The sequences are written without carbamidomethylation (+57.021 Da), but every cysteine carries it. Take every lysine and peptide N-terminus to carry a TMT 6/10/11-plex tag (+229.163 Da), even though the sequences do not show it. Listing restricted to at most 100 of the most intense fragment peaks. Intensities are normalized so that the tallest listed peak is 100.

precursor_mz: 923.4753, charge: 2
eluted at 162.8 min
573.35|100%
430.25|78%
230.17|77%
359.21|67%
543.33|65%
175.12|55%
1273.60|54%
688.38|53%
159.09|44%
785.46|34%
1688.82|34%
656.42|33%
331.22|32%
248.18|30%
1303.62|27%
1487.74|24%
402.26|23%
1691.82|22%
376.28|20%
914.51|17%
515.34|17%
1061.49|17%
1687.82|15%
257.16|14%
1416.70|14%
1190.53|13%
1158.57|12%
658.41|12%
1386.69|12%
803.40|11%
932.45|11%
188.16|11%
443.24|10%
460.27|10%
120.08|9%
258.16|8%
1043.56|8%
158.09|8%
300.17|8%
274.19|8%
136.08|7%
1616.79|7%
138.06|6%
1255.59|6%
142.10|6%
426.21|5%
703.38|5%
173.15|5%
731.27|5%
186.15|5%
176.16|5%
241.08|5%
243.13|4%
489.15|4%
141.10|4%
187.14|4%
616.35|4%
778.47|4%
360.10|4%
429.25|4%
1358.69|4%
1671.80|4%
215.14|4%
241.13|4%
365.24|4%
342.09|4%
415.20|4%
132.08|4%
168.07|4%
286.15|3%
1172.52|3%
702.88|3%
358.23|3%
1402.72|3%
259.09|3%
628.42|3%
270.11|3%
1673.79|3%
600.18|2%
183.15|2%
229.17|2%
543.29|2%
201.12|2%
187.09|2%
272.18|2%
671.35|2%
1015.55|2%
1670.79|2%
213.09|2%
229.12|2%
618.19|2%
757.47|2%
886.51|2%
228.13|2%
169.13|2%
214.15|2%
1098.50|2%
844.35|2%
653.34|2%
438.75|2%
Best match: EAILEEEDDLWVR
Probability: 0.99
Alternatives: none found
PTMs: only the fixed ones
Elemental formula: C79[13C]4H129N18[15N]O28
Monoisotopic mass: 1844.9359 Da
Backbone bonds with an ion: 12 of 12
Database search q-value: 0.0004
Species: Homo sapiens
Observed mass: 1844.936 Da
Order taken from the database: none
Identified fragments: y(1)-NH3 at 158.09, imm(W) at 159.09, y(1) at 175.12, int(DL-CO) at 201.12, int(LE-CO) at 215.14, int(DL) at 229.12, tag ion at 230.17, int(EE-H2O) at 241.08, int(LE) at 243.13, y(2)-NH3 at 257.16, int(WV-CO) at 258.16, int(EE) at 259.09, int(LW-CO) at 272.18, y(2) at 274.19, int(WV) at 286.15, int(LW) at 300.17, a(1) at 331.22, int(EDD-H2O) at 342.09, b(1) at 359.21, int(EDD) at 360.10, a(2) at 402.26, int(DLW) at 415.20, b(2) at 430.25, y(3)-NH3 at 443.24, y(3) at 460.27, int(EEDD) at 489.15, a(3) at 515.34, b(3) at 543.33, y(4) at 573.35, a(4) at 628.42, b(4) at 656.42, y(5)-NH3 at 671.35, y(5) at 688.38, a(5) at 757.47, b(5) at 785.46, y(6) at 803.40, a(6) at 886.51, b(6) at 914.51, y(7) at 932.45, y(8) at 1061.49, b(8) at 1158.57, y(9)-H2O at 1172.52, y(9) at 1190.53, b(9)-H2O at 1255.59, b(9) at 1273.60, y(10) at 1303.62, a(10) at 1358.69, b(10) at 1386.69, y(11) at 1416.70, y(12) at 1487.74

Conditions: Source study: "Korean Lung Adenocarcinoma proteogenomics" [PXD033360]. Species sampled: Homo sapiens. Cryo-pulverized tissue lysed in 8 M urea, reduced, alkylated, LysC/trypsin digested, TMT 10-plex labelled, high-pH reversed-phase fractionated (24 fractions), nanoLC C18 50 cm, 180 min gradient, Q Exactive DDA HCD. Conditions of this sample: material: lung tissue; clinical group: never-smoker lung adenocarcinoma without EGFR or ALK alteration; extract: tryptic peptides, high-pH reversed-phase fraction, global proteome; fraction: 2. Peptides were produced with trypsin as the protease. Spectra from Q Exactive, fragmentation method HCD.